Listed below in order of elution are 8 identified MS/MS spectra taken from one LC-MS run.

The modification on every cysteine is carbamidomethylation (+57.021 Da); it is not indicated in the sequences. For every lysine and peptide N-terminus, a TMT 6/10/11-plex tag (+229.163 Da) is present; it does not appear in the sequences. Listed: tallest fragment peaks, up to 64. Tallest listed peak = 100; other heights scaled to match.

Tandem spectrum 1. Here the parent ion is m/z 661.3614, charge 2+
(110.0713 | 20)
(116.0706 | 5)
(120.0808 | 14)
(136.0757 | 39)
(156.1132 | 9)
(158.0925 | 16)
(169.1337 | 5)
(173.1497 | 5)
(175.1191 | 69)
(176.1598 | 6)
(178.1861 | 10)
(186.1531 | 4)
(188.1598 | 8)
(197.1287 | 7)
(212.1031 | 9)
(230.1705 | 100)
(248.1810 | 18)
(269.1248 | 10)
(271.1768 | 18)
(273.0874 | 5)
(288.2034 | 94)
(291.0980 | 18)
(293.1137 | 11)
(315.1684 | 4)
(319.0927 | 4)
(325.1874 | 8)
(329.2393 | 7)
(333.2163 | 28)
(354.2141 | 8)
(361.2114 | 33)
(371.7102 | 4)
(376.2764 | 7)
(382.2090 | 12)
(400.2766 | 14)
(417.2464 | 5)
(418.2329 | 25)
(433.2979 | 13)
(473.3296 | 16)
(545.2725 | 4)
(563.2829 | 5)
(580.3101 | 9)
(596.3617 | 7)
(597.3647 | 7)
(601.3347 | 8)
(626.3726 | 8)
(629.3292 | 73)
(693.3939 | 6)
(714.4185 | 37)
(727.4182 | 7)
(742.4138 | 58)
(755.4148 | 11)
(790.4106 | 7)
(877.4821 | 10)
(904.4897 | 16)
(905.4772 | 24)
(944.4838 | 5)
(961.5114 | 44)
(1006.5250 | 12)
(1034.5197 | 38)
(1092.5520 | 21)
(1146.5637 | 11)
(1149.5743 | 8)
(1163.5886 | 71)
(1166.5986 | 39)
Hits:
1. MGPNIYELR (99%)
Peak assignments: 136.0757 -> Y immonium, 158.0925 -> y1-NH3, 175.1191 -> y1, 212.1031 -> int PN, 230.1705 -> cleaved tag, 269.1248 -> int GPN, 271.1768 -> y2-NH3, 288.2034 -> y2, 293.1137 -> int YE, 325.1874 -> int PNI, 333.2163 -> a1, 361.2114 -> b1, 382.2090 -> int GPNI, 417.2464 -> y3, 418.2329 -> b2, 563.2829 -> y4-NH3, 580.3101 -> y4, 601.3347 -> a4, 629.3292 -> b4, 693.3939 -> y5, 714.4185 -> a5, 742.4138 -> b5, 790.4106 -> y6-NH3, 877.4821 -> a6, 904.4897 -> y7, 905.4772 -> b6, 944.4838 -> y8-NH3, 961.5114 -> y8, 1006.5250 -> a7, 1034.5197 -> b7

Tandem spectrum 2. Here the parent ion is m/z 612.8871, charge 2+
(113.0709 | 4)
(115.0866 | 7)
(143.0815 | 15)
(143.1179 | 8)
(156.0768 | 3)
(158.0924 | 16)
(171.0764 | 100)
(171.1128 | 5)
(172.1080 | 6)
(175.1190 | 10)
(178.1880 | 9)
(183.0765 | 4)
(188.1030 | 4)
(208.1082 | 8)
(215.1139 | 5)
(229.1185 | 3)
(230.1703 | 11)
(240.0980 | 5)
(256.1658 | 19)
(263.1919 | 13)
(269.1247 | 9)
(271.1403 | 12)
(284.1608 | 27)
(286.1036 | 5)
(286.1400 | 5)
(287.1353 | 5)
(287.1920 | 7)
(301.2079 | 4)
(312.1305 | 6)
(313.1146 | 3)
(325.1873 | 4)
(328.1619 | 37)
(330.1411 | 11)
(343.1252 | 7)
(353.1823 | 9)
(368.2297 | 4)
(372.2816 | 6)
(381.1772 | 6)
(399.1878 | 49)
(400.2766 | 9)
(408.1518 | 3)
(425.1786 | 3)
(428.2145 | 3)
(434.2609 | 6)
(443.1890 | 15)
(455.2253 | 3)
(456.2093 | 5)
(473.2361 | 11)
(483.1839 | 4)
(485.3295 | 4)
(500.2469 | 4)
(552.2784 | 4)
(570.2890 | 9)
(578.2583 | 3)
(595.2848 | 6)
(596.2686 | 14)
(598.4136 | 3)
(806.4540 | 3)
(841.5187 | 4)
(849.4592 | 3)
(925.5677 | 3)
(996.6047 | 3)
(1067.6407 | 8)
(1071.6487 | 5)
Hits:
1. ALALAGNPLR (90%)
Peak assignments: 158.0924 -> y1-NH3, 175.1190 -> y1, 230.1703 -> cleaved tag, 301.2079 -> b1, 368.2297 -> y3-NH3, 485.3295 -> b3, 598.4136 -> b4

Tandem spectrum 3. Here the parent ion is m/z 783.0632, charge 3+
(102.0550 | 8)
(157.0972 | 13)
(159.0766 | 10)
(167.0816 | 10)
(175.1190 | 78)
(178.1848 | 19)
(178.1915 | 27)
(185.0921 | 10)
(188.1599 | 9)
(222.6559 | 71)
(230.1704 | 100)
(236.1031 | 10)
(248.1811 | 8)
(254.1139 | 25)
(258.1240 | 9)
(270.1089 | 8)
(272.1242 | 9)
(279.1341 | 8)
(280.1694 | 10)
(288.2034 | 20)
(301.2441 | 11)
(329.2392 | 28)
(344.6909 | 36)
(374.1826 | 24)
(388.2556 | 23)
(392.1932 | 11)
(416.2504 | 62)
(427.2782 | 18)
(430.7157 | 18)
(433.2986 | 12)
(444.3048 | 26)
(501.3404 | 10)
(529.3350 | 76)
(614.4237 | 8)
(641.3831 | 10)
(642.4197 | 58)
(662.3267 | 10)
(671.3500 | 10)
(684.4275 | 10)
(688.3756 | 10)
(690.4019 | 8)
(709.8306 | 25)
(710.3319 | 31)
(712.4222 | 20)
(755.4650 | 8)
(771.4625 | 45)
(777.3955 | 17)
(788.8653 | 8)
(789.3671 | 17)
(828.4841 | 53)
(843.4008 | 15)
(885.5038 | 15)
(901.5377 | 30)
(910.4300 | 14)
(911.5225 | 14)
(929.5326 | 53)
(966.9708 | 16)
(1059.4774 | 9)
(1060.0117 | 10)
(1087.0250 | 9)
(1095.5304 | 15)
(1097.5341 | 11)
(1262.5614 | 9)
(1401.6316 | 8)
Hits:
1. WLLEGTPSSASEGDEDLRR (99%)
Peak assignments: 102.0550 -> E immonium, 157.0972 -> int PS-CO, 159.0766 -> int GT, 167.0816 -> int PS-H2O, 175.1190 -> y1, 185.0921 -> int PS, 222.6559 -> y3^2, 230.1704 -> cleaved tag, 254.1139 -> int PSS-H2O, 272.1242 -> int PSS, 280.1694 -> y4^2, 344.6909 -> y5^2, 388.2556 -> a1, 416.2504 -> b1, 427.2782 -> y3-NH3, 430.7157 -> y7^2, 444.3048 -> y3, 501.3404 -> a2, 529.3350 -> b2, 614.4237 -> a3, 642.4197 -> b3, 671.3500 -> y5-NH3, 688.3756 -> y5, 709.8306 -> y13^2, 710.3319 -> y13^2 M+1, 771.4625 -> b4, 777.3955 -> parent-NH3^3, 788.8653 -> y15^2, 828.4841 -> b5, 843.4008 -> y7-NH3, 901.5377 -> a6, 911.5225 -> b6-H2O, 929.5326 -> b6, 1059.4774 -> y9-NH3, 1401.6316 -> y13-NH3

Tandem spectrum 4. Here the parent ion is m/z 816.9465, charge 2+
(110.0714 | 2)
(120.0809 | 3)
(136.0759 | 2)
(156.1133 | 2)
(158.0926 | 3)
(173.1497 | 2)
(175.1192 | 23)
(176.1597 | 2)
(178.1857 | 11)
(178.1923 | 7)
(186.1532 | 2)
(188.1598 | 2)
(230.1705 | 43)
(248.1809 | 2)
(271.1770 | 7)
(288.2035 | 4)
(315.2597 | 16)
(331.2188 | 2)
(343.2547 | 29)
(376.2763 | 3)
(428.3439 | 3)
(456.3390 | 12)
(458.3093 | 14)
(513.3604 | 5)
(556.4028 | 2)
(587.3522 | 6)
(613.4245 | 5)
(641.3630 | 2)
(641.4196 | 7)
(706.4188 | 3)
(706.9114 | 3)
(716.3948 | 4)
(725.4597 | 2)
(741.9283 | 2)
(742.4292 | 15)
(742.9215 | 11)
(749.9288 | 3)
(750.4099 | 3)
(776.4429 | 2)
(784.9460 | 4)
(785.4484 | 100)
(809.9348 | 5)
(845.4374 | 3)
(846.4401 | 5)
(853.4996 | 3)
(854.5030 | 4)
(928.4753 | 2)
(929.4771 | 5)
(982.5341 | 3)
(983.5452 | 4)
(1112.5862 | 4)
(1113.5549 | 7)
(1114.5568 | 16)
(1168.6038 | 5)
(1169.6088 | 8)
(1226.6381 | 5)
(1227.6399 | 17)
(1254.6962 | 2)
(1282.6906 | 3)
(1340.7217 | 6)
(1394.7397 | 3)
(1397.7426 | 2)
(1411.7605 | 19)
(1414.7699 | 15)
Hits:
1. LLGQM(+15.99)EEEGILR (99%)
Peak assignments: 158.0926 -> y1-NH3, 175.1192 -> y1, 230.1705 -> cleaved tag, 271.1770 -> y2-NH3, 288.2035 -> y2, 315.2597 -> a1, 343.2547 -> b1, 428.3439 -> a2, 456.3390 -> b2, 458.3093 -> y4, 513.3604 -> b3, 587.3522 -> y5, 613.4245 -> a4, 641.4196 -> b4, 716.3948 -> y6, 784.9460 -> parent-CH4SO^2, 845.4374 -> y7, 853.4996 -> b6-CH4SO, 928.4753 -> y8-CH4SO, 1113.5549 -> y10-CH4SO, 1168.6038 -> b9-CH4SO, 1226.6381 -> y11-CH4SO

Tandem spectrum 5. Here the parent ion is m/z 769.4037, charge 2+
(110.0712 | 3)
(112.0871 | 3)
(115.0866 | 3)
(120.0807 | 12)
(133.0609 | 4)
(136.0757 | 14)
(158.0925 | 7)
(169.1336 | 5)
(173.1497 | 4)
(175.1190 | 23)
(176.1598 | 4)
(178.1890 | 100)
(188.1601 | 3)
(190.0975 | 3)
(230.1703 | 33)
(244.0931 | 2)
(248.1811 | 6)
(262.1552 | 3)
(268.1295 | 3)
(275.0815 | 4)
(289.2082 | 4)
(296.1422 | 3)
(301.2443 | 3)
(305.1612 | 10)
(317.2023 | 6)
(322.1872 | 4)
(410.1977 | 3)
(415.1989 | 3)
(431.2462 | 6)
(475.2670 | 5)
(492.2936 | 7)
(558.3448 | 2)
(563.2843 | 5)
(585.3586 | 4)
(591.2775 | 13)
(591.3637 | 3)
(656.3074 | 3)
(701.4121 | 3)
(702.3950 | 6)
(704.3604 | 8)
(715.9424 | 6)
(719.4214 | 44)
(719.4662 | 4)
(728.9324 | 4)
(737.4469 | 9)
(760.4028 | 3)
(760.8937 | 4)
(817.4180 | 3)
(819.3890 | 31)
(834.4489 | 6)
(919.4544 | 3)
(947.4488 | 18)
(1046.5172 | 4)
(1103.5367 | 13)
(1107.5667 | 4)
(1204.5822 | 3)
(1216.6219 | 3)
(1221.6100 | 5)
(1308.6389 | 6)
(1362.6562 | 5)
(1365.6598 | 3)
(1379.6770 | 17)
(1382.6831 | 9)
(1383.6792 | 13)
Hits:
1. SNCLDQVGLFR (99%)
Peak assignments: 112.0871 -> R-NH3 immonium, 120.0807 -> F immonium, 158.0925 -> y1-NH3, 175.1190 -> y1, 230.1703 -> cleaved tag, 244.0931 -> int DQ, 275.0815 -> int NC, 289.2082 -> a1, 305.1612 -> y2-NH3, 317.2023 -> b1, 322.1872 -> y2, 431.2462 -> b2, 475.2670 -> y4-NH3, 492.2936 -> y4, 563.2843 -> a3, 591.2775 -> b3, 591.3637 -> y5, 702.3950 -> y6-NH3, 704.3604 -> b4, 719.4214 -> y6, 760.4028 -> parent-H2O^2, 760.8937 -> parent-NH3^2, 817.4180 -> y7-NH3, 819.3890 -> b5, 834.4489 -> y7, 919.4544 -> a6, 947.4488 -> b6, 1046.5172 -> b7, 1103.5367 -> b8, 1107.5667 -> y9, 1204.5822 -> y10-NH3, 1216.6219 -> b9, 1221.6100 -> y10

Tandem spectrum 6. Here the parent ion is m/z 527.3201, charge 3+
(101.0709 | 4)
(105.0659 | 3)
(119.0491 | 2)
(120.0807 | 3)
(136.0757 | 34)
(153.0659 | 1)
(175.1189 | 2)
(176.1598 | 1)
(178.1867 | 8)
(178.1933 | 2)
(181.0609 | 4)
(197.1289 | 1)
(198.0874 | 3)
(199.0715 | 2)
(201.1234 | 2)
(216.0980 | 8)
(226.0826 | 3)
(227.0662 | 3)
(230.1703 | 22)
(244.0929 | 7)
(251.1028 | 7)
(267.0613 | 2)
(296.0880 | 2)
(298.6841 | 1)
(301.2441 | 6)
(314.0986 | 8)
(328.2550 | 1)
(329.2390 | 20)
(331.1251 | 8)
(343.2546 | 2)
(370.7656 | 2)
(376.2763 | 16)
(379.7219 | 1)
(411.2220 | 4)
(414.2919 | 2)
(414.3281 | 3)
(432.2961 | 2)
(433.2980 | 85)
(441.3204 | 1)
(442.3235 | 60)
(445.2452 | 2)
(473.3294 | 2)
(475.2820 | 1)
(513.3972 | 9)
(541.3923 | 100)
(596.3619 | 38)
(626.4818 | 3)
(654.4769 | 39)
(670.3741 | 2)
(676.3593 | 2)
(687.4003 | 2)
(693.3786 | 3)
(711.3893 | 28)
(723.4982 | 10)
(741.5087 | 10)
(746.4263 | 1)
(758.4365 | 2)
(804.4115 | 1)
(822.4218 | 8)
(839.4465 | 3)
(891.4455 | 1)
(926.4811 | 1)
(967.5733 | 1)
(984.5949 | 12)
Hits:
1. VLVLSQDYGK (99%)
Peak assignments: 101.0709 -> Q immonium, 136.0757 -> Y immonium, 198.0874 -> int SQ-H2O, 201.1234 -> int LS, 216.0980 -> int SQ, 230.1703 -> cleaved tag, 244.0929 -> int QD, 298.6841 -> y3^2, 301.2441 -> a1, 329.2390 -> b1, 331.1251 -> int SQD, 376.2763 -> y1, 411.2220 -> y5-H2O^2, 414.3281 -> a2, 433.2980 -> y2, 442.3235 -> b2, 513.3972 -> a3, 541.3923 -> b3, 596.3619 -> y3, 626.4818 -> a4, 654.4769 -> b4, 693.3786 -> y4-H2O, 711.3893 -> y4, 723.4982 -> b5-H2O, 741.5087 -> b5, 822.4218 -> y5-NH3, 839.4465 -> y5, 926.4811 -> y6, 967.5733 -> b7-NH3, 984.5949 -> b7

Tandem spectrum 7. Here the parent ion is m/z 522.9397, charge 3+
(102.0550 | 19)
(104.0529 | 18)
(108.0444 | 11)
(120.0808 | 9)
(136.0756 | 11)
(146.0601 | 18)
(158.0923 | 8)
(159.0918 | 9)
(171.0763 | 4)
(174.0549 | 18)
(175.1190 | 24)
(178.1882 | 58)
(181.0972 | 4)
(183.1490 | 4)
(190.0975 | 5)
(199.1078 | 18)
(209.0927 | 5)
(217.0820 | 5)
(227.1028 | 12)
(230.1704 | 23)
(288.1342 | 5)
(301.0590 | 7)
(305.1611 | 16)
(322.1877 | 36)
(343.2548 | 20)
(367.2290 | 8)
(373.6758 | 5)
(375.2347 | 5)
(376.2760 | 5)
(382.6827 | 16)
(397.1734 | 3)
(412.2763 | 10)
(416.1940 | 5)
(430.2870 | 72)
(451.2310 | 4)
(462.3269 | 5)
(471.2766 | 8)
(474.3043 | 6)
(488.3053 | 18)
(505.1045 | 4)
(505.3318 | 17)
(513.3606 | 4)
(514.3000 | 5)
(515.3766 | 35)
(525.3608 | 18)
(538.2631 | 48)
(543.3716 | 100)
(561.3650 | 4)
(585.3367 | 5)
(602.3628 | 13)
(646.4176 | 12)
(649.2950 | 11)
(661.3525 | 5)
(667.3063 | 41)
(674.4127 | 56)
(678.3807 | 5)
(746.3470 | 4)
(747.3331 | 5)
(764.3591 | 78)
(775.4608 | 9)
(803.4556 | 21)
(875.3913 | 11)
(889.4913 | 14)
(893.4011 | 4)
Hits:
1. LSLMEPESEFR (99%)
Peak assignments: 102.0550 -> E immonium, 104.0529 -> M immonium, 120.0808 -> F immonium, 158.0923 -> y1-NH3, 175.1190 -> y1, 199.1078 -> int EP-CO, 209.0927 -> int EP-H2O, 217.0820 -> int ES, 227.1028 -> int EP, 230.1704 -> cleaved tag, 305.1611 -> y2-NH3, 322.1877 -> y2, 343.2548 -> b1, 373.6758 -> y6-H2O^2, 382.6827 -> y6^2, 412.2763 -> b2-H2O, 430.2870 -> b2, 451.2310 -> y3, 515.3766 -> a3, 525.3608 -> b3-H2O, 538.2631 -> y4, 543.3716 -> b3, 646.4176 -> a4, 649.2950 -> y5-H2O, 667.3063 -> y5, 674.4127 -> b4, 746.3470 -> y6-H2O, 747.3331 -> y6-NH3, 764.3591 -> y6, 775.4608 -> a5, 803.4556 -> b5, 875.3913 -> y7-H2O, 893.4011 -> y7

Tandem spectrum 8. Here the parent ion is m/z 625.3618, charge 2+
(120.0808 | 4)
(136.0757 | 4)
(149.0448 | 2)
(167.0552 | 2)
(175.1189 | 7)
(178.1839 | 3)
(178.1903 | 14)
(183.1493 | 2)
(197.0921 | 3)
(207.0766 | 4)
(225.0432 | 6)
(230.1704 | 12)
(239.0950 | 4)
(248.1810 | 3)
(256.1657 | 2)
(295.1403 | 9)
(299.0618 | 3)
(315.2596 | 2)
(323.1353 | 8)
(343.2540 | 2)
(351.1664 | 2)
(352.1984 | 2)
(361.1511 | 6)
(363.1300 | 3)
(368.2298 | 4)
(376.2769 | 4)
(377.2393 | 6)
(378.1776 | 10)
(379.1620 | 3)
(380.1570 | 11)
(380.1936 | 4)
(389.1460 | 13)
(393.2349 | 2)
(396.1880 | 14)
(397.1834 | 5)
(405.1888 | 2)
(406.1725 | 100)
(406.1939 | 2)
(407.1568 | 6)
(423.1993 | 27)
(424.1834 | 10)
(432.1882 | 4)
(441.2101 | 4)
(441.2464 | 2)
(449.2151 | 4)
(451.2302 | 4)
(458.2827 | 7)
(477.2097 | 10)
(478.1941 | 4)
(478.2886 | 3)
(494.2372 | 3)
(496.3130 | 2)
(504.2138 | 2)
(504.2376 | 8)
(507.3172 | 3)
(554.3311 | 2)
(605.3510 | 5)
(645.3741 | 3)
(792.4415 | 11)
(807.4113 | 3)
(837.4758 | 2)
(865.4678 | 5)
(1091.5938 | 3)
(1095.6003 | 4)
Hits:
1. LDFPYPLR (90%)
Peak assignments: 120.0808 -> F immonium, 136.0757 -> Y immonium, 175.1189 -> y1, 230.1704 -> cleaved tag, 315.2596 -> a1, 343.2540 -> b1, 368.2298 -> y3-NH3, 458.2827 -> b2, 605.3510 -> b3, 645.3741 -> y5, 792.4415 -> y6, 837.4758 -> a5, 865.4678 -> b5

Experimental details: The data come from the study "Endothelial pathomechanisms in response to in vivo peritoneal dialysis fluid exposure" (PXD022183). The origin of the sample is Homo sapiens. Micro-dissected arteriolar rings lysed in urea/thiourea/CHAPS buffer, FASP tryptic digestion, TMT 10-plex labelling, pooled, high-pH reverse-phase offline fractionation, low-pH nano-LC-MS/MS with data-dependent top-15 HCD on Orbitrap. enzyme=trypsin. MS/MS on Q Exactive, fragmentation by HCD.